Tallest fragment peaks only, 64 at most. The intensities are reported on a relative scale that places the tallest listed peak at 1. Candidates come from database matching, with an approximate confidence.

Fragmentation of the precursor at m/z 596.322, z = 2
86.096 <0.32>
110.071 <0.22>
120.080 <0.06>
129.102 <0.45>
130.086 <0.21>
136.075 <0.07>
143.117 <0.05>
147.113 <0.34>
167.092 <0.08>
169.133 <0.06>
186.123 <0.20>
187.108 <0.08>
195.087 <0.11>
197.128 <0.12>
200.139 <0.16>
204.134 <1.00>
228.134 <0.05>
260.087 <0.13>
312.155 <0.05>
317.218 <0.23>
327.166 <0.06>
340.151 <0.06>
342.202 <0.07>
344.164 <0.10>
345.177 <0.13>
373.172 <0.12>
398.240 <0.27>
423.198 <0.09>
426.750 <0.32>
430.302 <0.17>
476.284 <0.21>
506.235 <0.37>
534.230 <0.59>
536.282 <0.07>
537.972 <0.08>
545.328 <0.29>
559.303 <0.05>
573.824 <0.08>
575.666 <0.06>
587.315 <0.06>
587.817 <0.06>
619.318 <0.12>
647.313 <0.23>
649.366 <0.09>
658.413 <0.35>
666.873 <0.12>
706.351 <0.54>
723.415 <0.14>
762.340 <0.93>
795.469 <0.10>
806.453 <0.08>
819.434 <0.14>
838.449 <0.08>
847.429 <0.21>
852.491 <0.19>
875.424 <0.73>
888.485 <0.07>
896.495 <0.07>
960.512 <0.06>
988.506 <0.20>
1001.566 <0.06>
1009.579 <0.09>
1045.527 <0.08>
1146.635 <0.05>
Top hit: [Gln->pyro-Glu]-QEVGHIDLLGK
Assignment confidence: 99%
Mods: cyclisation to pyroglutamate on the N-terminus; Theoretical neutral mass: 1190.6295 Da; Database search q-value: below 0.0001; Order taken from the database: Q1-E2
Marked peaks:
m/z 204.134: y2
m/z 762.340: b7
m/z 875.424: b8
m/z 534.230: b5
m/z 129.102: y1-H2O
m/z 506.235: a5
m/z 658.413: y6
m/z 147.113: y1
m/z 86.096: imm. L/I
m/z 426.750: y8^2+
m/z 545.328: y5
m/z 398.240: y7^2+
m/z 647.313: b6
m/z 317.218: y3
m/z 110.071: imm. H
m/z 847.429: a8
m/z 476.284: y9^2+
m/z 130.086: y1-NH3
m/z 186.123: y2-H2O
m/z 988.506: b9
m/z 852.491: y8
m/z 430.302: y4
m/z 619.318: a6
m/z 195.087: internal-GH
m/z 795.469: y7
m/z 423.198: internal-EVGH
m/z 187.108: y2-NH3
m/z 1045.527: b10
m/z 167.092: internal-GH-CO
m/z 342.202: internal-IDL
m/z 960.512: a9
m/z 340.151: b3
m/z 587.817: prec-H2O^2+ iso1
m/z 587.315: prec-H2O^2+
m/z 312.155: a3

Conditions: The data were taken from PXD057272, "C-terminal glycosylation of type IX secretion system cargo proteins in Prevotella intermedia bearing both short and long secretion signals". The sample under study is from Prevotella intermedia ATCC 25611 = DSM 20706. Recorded for this sample: strain: ATCC 25611; medium: brain-heart infusion and tryptic soy broth with hemin, vitamin K and cysteine; time: 24 h growth. The sample was digested using trypsin. Instrument used: Orbitrap Fusion Lumos.